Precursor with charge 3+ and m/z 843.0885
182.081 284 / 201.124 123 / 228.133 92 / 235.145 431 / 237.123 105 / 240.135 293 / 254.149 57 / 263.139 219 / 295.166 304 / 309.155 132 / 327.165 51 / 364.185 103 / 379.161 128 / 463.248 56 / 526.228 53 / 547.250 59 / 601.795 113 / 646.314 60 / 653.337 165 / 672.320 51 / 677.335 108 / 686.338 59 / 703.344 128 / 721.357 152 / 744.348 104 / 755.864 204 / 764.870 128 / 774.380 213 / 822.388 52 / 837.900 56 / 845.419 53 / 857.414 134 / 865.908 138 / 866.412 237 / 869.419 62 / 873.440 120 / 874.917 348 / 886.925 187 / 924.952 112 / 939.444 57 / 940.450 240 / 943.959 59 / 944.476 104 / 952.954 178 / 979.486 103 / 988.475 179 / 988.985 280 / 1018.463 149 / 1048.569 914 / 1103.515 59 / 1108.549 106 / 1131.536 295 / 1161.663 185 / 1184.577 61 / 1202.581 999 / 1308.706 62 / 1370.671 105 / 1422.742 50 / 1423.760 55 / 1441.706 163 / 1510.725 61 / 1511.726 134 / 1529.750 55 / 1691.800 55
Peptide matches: {"VYTADPYHALAPAASYGVGAVASLY": 0.99}
Formula: C118H171N27O35
Precursor error: +0.2 ppm
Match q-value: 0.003
Taxon: Homo sapiens
Neutral mass: 2526.244 Da
Order not fixed by the main ion series: V1-Y2, A4-A9, P12-A13, V18-G19, V21-S23
Explained peaks:
m/z 182.081: y1
m/z 201.124: SL internal
m/z 228.133: VGA internal
m/z 235.145: a2
m/z 240.135: APA internal
m/z 263.139: b2
m/z 295.166: y2
m/z 327.165: PAAS internal
m/z 364.185: b3
m/z 379.161: ASYG internal
m/z 547.250: PAASYG internal
m/z 601.795: b11(2+)
m/z 653.337: PYHALA internal
m/z 721.357: b14(2+)
m/z 755.864: b15-H2O(2+)
m/z 764.870: b15(2+)
m/z 865.908: b17-H2O(2+)
m/z 866.412: b17-H2O(2+)+i
m/z 874.917: b17(2+)
m/z 943.959: b19-H2O(2+)
m/z 952.954: b19(2+)
m/z 979.486: b20-H2O(2+)
m/z 988.475: b20(2+)
m/z 988.985: b20(2+)+i
m/z 1018.463: b9
m/z 1131.536: b10
m/z 1184.577: b11-H2O
m/z 1202.581: b11
m/z 1370.671: b13
m/z 1441.706: b14
m/z 1510.725: b15-H2O
m/z 1691.800: b16

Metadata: Sample from Homo sapiens. Protein digestion was performed with trypsin. Fragmentation type: HCD.